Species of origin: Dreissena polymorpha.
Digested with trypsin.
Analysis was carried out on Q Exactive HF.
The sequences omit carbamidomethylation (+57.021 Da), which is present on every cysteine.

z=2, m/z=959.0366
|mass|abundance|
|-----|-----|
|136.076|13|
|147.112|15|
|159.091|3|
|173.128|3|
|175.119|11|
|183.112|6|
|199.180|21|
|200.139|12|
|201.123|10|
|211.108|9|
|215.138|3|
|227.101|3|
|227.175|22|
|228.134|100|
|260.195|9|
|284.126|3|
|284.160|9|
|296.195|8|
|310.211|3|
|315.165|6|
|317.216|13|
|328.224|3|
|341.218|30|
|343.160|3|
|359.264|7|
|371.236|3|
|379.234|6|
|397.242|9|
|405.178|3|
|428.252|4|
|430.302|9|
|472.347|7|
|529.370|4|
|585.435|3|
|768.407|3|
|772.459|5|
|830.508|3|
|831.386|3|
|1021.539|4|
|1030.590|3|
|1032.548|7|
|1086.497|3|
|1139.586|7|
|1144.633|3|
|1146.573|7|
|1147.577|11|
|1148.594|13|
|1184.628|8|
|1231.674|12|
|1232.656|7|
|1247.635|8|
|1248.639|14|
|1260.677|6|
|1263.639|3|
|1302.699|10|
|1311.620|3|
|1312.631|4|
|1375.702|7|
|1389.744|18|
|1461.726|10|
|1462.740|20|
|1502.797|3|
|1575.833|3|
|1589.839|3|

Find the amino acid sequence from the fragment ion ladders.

In neutral form, the 2+ precursor at m/z 959.0366 has a mass of 1916.059 Da.

y ladder as read from the C-terminus, with water plus a proton (19.018) as the base:
y1 147.112: +128.094 = K
y2 260.195: +113.083 = L/I
y3 359.264: +99.069 = V
y4 472.347: +113.083 = L/I
y5 585.435: +113.088 = L/I
y7 830.508: +245.073 = tentatively M + N, order unknown
y9 1030.590: +200.082 = tentatively A + E, order unknown
y10 1144.633: +114.043 = N
y11 1231.674: +87.041 = S
y12 1302.699: +71.025 = A
y13 1389.744: +87.045 = S
How far from the last y ion to MH+? 527.32 = an open gap

Series: b; read from: N-terminus; start: a proton (1.007):
b2 227.175: +226.168 = possibly L/I + L/I
b3 328.224: +101.049 = T

Given the precursor mass, the b ion at 328.224 and the y ion at 1389.744 break bonds that are 200.11 apart: tentatively L/I + S, or T + V, order unknown

The steps fix <gap 226.168>T<gap 200.11>SASN<gap 200.082><gap 245.073>LLVLK, where a mass stands for residues that they leave open. Any L could be I.

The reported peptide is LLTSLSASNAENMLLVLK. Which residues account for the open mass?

The gap of 226.168 is LL, calculated 226.168.
The gap of 200.11 is SL, calculated 200.116.
The gap of 200.082 is AE, calculated 200.080.
The gap of 245.073 is NM, calculated 245.083.
Total: 1916.065 Da calculated, 1916.059 Da from the precursor.

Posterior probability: 99%
What each peak is:
mz,ion
227.175,b(2)
199.180,a(2)
1389.744,y(13)
147.112,y(1)
1231.674,y(11)
1302.699,y(12)
260.195,y(2)
397.242,b(4)-H2O
472.347,y(4)
359.264,y(3)
585.435,y(5)
1030.590,y(9)
830.508,y(7)
1144.633,y(10)
1589.839,y(15)
1502.797,y(14)
328.224,b(3)
310.211,b(3)-H2O
Probable second peptide in the scan: LNIISNLDCVNEVIGIK/2 at m/z 957.52, with b(2) 228.134, y(3) 317.216, b(3) 341.218, y(4) 430.302, y(5) 529.370, y(10) 1146.573